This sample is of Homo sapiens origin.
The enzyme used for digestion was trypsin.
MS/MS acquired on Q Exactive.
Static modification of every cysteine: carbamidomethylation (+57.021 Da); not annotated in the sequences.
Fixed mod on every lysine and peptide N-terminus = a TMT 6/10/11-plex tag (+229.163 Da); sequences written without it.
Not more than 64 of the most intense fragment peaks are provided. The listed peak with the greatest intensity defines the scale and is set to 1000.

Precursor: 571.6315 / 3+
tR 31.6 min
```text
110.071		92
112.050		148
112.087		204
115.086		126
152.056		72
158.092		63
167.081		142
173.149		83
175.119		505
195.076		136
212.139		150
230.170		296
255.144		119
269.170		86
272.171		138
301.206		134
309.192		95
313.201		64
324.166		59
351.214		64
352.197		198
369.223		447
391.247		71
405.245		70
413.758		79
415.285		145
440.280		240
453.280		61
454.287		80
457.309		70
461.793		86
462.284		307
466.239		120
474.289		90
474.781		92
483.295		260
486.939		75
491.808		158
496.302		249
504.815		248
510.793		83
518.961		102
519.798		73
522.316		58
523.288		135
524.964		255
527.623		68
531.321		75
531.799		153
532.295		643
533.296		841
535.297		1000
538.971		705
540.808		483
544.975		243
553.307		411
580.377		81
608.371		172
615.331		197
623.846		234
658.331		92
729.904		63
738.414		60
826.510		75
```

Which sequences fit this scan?
ARPAPSRDPS[Phospho]PPR (confident, 98%)

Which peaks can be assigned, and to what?
175.119 → y1
272.171 → y2
369.223 → y3
301.206 → b1
457.309 → b2
313.201 → b4^2+
405.245 → b6^2+
483.295 → b7^2+
540.808 → b8^2+
158.092 → y1-NH3
255.144 → y2-NH3
351.214 → y3-H2O
352.197 → y3-NH3
535.297 → y5-H3PO4
440.280 → b2-NH3
269.170 → b3-NH3^2+
608.371 → b4-NH3
474.289 → b7-H2O^2+
474.781 → b7-NH3^2+
531.799 → b8-H2O^2+
532.295 → b8-NH3^2+
623.846 → b10-H3PO4^2+
538.971 → precursor-H3PO4^3+
112.087 → imm R-NH3
230.170 → whole tag